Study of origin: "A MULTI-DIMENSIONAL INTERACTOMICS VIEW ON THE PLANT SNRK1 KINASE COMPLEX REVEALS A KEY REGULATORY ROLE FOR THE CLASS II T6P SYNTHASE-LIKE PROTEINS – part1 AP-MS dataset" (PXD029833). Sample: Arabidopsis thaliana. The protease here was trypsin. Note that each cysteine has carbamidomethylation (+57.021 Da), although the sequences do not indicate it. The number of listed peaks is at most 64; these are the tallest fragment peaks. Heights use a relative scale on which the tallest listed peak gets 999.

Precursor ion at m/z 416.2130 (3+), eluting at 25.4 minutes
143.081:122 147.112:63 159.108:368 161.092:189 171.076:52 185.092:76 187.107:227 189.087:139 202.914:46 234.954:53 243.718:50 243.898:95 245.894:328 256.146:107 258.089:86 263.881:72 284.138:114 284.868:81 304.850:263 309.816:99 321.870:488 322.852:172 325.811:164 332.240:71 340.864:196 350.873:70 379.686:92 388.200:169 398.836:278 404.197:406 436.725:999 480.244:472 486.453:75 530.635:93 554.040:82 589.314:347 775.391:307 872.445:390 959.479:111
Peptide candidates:
1) TSVSPWGKPCK - firm, 99%
Mods: only the fixed ones | Calculated mass: 1245.6176 Da | Error: -0.3 ppm | Intensity explained: 57% | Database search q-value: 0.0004
Labelled peaks:
y1: 147.112
a2: 161.092
b2-18: 171.076
int(SP): 185.092
int(SV): 187.107
b2: 189.087
int(PW-28): 256.146
int(PC): 258.089
int(PW): 284.138
y6-17(2+): 379.686
y6(2+): 388.200
y3: 404.197
y7(2+): 436.725
y8(2+): 480.244
y5: 589.314
y6: 775.391
y7: 872.445
y8: 959.479